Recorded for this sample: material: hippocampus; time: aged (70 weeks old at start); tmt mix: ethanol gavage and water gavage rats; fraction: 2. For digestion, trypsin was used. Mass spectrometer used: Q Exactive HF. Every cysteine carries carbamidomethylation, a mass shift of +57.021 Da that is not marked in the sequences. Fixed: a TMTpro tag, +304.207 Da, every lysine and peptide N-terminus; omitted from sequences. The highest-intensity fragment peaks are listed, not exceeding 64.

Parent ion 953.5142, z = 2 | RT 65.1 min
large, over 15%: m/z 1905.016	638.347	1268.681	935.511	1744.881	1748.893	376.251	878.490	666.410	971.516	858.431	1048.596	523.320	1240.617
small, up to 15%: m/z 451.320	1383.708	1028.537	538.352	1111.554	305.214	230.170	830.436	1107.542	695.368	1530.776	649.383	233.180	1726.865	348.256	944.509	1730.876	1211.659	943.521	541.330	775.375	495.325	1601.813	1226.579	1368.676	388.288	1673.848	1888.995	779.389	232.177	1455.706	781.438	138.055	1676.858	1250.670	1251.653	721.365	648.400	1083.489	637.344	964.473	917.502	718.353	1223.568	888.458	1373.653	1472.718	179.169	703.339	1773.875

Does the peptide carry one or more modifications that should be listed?
Yes. To report: deamidation on N3.

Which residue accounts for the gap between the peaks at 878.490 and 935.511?
The two peaks differ by 57.021; this matches glycine (G), residue mass 57.021.

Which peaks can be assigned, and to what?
{"451.32": "y1", "538.35": "y2", "666.41": "y3", "781.44": "y4", "878.49": "y5", "935.51": "y6", "1048.60": "y7", "1211.66": "y8", "1268.68": "y9", "1383.71": "y10", "1530.78": "y11", "376.25": "b1", "523.32": "b2", "638.35": "b3", "695.37": "b4", "858.43": "b5", "971.52": "b6", "1028.54": "b7", "1240.62": "b9", "1368.68": "b10", "1455.71": "b11", "648.40": "y3-H2O", "649.38": "y3-NH3", "917.50": "y6-H2O", "1250.67": "y9-H2O", "1251.65": "y9-NH3", "348.26": "a1", "495.33": "a2", "830.44": "a5", "943.52": "a6", "944.51": "parent-H2O^2", "305.21": "cleaved tag"}

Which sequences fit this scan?
AFN[Deamidated]GYLGPDQSK, high

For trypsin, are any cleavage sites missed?
Count: 0.

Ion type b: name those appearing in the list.
b1, b2, b3, b4, b5, b6, b7, b9, b10 and b11.

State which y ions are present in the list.
y1, y2, y3, y4, y5, y6, y7, y8, y9, y10 and y11.

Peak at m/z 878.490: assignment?
What appears at m/z 878.490 is y5, namely the last 5 residues (PDQSK), charge 1+.